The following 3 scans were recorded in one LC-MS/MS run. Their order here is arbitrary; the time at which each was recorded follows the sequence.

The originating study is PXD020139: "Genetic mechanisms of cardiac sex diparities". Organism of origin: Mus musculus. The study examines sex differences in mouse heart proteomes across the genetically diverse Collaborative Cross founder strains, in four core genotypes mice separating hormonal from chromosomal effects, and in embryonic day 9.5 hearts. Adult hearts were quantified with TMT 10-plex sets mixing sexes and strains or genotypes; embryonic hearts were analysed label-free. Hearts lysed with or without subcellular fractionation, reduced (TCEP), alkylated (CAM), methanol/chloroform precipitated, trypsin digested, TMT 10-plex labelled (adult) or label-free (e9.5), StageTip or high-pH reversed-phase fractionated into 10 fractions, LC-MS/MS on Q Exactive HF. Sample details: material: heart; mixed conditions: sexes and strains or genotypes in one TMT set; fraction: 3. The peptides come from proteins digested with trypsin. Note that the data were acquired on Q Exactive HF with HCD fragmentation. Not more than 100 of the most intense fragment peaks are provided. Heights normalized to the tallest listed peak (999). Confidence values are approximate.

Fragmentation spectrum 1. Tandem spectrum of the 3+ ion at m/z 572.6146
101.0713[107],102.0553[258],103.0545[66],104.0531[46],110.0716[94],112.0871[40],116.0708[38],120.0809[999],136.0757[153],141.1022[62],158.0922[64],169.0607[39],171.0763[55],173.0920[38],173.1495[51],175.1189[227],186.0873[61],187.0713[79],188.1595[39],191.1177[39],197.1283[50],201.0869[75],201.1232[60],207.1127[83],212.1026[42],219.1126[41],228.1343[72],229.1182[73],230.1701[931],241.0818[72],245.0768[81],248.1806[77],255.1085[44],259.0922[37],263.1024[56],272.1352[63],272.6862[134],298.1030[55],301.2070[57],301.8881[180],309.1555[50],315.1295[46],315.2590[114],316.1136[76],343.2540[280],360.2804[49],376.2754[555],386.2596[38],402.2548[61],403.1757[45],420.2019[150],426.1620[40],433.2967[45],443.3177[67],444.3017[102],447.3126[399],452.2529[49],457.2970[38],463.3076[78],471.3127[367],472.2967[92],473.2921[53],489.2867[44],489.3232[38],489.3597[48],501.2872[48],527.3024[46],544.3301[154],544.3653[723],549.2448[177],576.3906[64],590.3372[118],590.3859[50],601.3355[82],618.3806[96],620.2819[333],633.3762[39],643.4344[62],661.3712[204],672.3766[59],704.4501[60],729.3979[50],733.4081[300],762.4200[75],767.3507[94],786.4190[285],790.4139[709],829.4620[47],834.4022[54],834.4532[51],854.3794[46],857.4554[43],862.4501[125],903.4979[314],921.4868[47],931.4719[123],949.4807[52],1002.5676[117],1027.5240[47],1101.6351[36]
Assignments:
- imm. F, 120.0809
- whole tag, 230.1701
- b2, 471.3127
- y5, 620.2819
- b4, 733.4081
- b1, 343.2540
- imm. E, 102.0553
- y1, 175.1189
- y4, 549.2448
- y3, 420.2019
- b5, 862.4501
- b6-18, 931.4719
- a1, 315.2590
- imm. Q, 101.0713
- b3, 618.3806
- y6, 767.3507
- a2, 443.3177
- y1-17, 158.0922
- y2-17, 272.1352
- b6, 949.4807
- a5, 834.4532
- a3, 590.3859
- a6, 921.4868
- y7, 854.3794
- imm. M, 104.0531
- y3-17, 403.1757
- imm. R-17, 112.0871
Top candidate: [+229.1629]-IQFN[+0.9840]ESFAEMNR
Conf.: confident, 99%
Close rivals: nothing close
Retention time: 111.6 min

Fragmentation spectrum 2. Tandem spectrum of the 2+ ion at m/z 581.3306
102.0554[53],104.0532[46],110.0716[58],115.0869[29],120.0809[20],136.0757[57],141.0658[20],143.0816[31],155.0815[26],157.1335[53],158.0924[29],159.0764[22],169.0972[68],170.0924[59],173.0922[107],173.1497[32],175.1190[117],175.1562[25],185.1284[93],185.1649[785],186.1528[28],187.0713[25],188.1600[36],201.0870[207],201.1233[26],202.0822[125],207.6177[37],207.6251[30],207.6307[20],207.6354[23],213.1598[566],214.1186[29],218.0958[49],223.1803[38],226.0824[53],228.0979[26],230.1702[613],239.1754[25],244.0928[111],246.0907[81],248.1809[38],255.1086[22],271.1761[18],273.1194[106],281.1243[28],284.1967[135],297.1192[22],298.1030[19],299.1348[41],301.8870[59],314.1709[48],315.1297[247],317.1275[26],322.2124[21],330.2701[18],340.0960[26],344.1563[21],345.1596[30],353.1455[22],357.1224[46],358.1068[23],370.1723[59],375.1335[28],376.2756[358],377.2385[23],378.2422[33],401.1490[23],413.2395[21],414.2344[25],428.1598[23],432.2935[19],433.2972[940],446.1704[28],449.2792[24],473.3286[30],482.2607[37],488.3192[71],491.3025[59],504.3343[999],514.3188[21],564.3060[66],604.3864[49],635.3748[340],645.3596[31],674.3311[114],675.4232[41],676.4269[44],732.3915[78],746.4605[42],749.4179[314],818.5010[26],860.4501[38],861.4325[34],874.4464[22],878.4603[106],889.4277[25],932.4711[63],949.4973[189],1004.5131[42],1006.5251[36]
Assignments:
- y3, 504.3343
- y2, 433.2972
- a2, 185.1649
- whole tag, 230.1702
- b2, 213.1598
- y1, 376.2756
- y4, 635.3748
- y5, 749.4179
- internal AEN, 315.1297
- internal AE, 201.0870
- y7, 949.4973
- b3, 284.1967
- internal EN, 244.0928
- internal AE-28, 173.0922
- y6, 878.4603
- internal IA, 185.1284
- internal NM, 246.0907
- y5-17, 732.3915
- y7-17, 932.4711
- internal IA-28, 157.1335
- internal EN-18, 226.0824
- imm. E, 102.0554
- internal NM-28, 218.0958
- internal IAE, 314.1709
- imm. M, 104.0532
- internal ENM-18, 357.1224
- y6-18, 860.4501
- y6-17, 861.4325
- internal ENM, 375.1335
- internal AENM, 446.1704
- internal NMA, 317.1275
- internal AEN-18, 297.1192
- b4, 413.2395
Top candidate: VIAENMAGK[+229.1629]
Conf.: confident, 99%
Close rivals: nothing close
Retention time: 52.7 min

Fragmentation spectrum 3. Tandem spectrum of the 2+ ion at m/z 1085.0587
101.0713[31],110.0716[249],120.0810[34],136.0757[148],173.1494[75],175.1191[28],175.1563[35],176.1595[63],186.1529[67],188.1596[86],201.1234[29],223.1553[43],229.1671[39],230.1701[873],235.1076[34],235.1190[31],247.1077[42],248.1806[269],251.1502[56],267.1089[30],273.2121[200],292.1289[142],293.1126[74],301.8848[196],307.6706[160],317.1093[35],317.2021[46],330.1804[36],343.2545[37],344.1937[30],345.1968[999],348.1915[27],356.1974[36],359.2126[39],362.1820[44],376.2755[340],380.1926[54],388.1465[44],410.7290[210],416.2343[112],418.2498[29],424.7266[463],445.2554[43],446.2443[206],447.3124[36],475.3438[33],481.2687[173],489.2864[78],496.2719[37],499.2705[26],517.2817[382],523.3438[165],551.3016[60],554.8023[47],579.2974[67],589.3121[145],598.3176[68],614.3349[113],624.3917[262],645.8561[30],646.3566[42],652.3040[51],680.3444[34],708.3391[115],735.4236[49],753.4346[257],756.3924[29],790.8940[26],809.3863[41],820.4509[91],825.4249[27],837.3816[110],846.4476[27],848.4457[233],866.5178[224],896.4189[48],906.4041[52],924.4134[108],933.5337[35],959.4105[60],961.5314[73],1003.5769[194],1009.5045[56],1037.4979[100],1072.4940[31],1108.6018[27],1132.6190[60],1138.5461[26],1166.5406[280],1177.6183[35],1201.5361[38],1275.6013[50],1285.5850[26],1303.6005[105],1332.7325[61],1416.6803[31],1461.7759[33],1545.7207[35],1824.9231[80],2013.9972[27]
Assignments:
- b1, 345.1968
- whole tag, 230.1701
- y1, 376.2755
- b8, 1166.5406
- y3, 624.3917
- y4, 753.4346
- imm. H, 110.0716
- y5, 866.5178
- y6, 1003.5769
- y2, 523.3438
- imm. Y, 136.0757
- b4, 708.3391
- b2, 416.2343
- b5, 837.3816
- b6, 924.4134
- b9, 1303.6005
- b7, 1037.4979
- y13, 1824.9231
- internal YE, 293.1126
- b3, 579.2974
- y9, 1332.7325
- a3, 551.3016
- y7, 1132.6190
- internal HL, 251.1502
- a7, 1009.5045
- internal LEH, 380.1926
- b6-18, 906.4041
- b9^2+, 652.3040
- a9, 1275.6013
- y4-18, 735.4236
- a6, 896.4189
- a1, 317.2021
- internal LEH-18, 362.1820
- internal HL-28, 223.1553
- a5, 809.3863
- b11, 1545.7207
- imm. F, 120.0810
- a4, 680.3444
- internal AY, 235.1076
- y10, 1461.7759
- b10, 1416.6803
- internal EH, 267.1089
- internal SL, 201.1234
- a8, 1138.5461
- b9-18, 1285.5850
Top candidate: [+229.1629]-N[+0.9840]AYEESLEHLETFK[+229.1629]
Conf.: confident, 99%
Close rivals: nothing close
Retention time: 113.9 min